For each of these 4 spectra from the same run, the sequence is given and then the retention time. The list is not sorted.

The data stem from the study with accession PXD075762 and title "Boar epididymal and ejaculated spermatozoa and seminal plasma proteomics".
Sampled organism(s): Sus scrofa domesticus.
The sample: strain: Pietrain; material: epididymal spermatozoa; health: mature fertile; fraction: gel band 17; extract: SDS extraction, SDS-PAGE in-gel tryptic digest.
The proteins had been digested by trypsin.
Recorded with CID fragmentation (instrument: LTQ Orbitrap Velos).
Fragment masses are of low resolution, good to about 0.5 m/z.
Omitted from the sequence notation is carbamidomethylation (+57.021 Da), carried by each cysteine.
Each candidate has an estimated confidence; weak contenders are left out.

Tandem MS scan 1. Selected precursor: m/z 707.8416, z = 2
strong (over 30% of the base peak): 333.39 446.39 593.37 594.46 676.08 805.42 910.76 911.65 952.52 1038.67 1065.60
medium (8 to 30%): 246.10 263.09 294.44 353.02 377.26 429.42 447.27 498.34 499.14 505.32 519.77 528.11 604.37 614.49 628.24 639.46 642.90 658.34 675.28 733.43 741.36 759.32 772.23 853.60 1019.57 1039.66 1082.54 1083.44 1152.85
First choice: M(ox)DNQGFLFITGR (98%)
Labelled peaks: b2 263.09, y3 333.39, b3 377.26, y4-NH3 429.42, y4 446.39, y4 M+1 447.27, b4 505.32, y5 593.37, y5 M+1 594.46, b7-NH3 805.42, y7 853.60, y8 910.76, b8-NH3 952.52, y9 1038.67, y9 M+1 1039.66, b9-NH3 1065.60, b9 1082.54, y10 1152.85
tR = 65.6 min

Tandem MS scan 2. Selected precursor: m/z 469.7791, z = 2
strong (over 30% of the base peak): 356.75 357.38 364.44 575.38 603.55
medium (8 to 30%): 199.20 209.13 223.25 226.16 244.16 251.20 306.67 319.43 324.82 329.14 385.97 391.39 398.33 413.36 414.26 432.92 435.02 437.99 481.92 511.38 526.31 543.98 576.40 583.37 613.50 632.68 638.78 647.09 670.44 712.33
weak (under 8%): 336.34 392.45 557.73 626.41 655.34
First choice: LLHLAM(ox)PK (99%)
Labelled peaks: a2 199.20, b2-H2O 209.13, y2-H2O 226.16, y2 244.16, a3 336.34, y6++ 356.75, b3 364.44, y3 391.39, y7++ 413.36, y5 575.38, y5 M+1 576.40, y6 712.33
tR = 27.1 min

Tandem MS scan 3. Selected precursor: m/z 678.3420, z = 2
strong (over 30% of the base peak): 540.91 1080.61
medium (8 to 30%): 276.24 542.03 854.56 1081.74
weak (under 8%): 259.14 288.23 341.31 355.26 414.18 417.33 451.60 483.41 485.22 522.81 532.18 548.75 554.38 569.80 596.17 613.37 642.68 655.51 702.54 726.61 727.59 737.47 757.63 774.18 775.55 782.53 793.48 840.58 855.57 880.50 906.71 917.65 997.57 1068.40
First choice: FQPEQATHEIR (99%)
Labelled peaks: b2-NH3 259.14, b2 276.24, y2 288.23, b3-H2O 355.26, y3 417.33, b4-NH3 485.22, y9++ 540.91, y4 554.38, b5-NH3 613.37, y5 655.51, y6 726.61, y7 854.56, y7 M+1 855.57, y9 1080.61, y9 M+1 1081.74
tR = 27.3 min

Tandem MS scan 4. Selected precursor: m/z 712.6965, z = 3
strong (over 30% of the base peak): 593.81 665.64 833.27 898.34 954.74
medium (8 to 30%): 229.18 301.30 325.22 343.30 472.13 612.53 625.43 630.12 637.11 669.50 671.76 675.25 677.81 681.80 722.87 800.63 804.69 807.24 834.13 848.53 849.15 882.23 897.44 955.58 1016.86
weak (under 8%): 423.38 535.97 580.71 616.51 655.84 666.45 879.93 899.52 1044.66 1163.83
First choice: DLNEGYDPYRISPASLVAR (99%)
Labelled peaks: b2 229.18, b3-H2O 325.22, b3 343.30, b4 472.13, b10++ 612.53, y6 616.51, y17+++ 637.11, y12++ 665.64, b6-NH3 675.25, y13++ 722.87, y8 800.63, y14++ 804.69, b7 807.24, y15++ 833.27, y16++ 897.44, y17++ 954.74
tR = 64.9 min